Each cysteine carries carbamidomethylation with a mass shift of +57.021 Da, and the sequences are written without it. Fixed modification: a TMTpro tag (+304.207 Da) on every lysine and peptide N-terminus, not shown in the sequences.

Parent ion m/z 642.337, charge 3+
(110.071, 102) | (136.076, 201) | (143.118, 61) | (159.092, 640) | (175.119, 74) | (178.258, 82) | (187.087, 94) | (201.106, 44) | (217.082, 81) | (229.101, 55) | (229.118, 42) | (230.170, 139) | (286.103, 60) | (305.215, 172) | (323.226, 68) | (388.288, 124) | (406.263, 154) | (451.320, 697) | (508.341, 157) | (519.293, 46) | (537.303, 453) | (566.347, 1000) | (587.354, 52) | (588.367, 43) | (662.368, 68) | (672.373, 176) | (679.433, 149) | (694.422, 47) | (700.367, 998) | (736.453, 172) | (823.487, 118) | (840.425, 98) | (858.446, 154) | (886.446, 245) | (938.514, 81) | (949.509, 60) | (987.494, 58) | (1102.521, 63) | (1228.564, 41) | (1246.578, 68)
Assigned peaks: y(1) +K 451.320, y(2) +D 566.347, y(3) +L 679.433, y(4) +G 736.453, y(5) +S 823.487, y(6) +D 938.514, b(1) +T 406.263, b(2) +M 537.303, b(3) +Y 700.367, b(4) +W 886.446, b(5) +T 987.494, b(6) +D 1102.521, b(8) +SG 1246.578, b(2)-18 519.293, b(8)-18 1228.564, a(3) 672.373, a(4) 858.446, TD internal 217.082, LD internal 229.118, imm(Y) 136.076, imm(W) 159.092, whole tag 305.215
Top hit: TMYWTDSGLDK
Certainty: 0.99
Next best: none in contention
Mods: only the fixed ones; Explained intensity: 80%; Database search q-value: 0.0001; Precursor neutral mass: 1923.989 Da

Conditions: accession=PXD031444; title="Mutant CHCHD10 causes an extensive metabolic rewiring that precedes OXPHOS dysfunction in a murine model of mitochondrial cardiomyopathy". Material from Mus musculus was analysed. Conditions of this sample: material: heart. Proteolysis: trypsin. Spectra from Orbitrap Fusion Lumos, fragmentation method HCD.